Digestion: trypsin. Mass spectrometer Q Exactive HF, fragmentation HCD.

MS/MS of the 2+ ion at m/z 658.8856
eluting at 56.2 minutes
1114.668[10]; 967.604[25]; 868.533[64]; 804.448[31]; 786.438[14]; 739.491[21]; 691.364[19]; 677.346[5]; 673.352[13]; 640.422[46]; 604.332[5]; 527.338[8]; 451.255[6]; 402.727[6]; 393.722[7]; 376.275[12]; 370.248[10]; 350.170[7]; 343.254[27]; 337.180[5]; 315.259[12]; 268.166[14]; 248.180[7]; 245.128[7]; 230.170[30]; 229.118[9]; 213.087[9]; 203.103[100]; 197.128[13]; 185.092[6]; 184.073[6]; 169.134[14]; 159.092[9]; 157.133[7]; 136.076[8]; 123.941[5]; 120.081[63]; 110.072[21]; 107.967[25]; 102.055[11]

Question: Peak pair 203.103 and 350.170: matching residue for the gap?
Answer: A difference of 147.067 is observed; it matches phenylalanine (F), residue mass 147.068.

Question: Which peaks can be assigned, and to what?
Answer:
102.055 → imm(E)
120.081 → imm(F)
185.092 → y_2-H2O
203.103 → y_2
229.118 → int(VE)
230.170 → intact tag
245.128 → int(FP)
315.259 → a_1
343.254 → b_1
350.170 → y_3
527.338 → b_3
640.422 → b_4
677.346 → y_6
739.491 → b_5
868.533 → b_6
967.604 → b_7
1114.668 → b_8

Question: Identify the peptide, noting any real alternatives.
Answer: [TMT6plex]-LPSIVEVFPS
Match confidence: firm, 99%

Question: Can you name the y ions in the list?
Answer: y2, y3 and y6.

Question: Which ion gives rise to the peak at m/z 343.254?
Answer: The ion at m/z 343.254 is b_1, corresponding to the first residue (L), charge 1+.

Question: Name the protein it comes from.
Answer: Prophenoloxdiase (proPO, B1NI95), residues 125 to 134.

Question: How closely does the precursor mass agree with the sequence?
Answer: Using the theoretical m/z of 658.8868, one obtains an error of -1.8 ppm.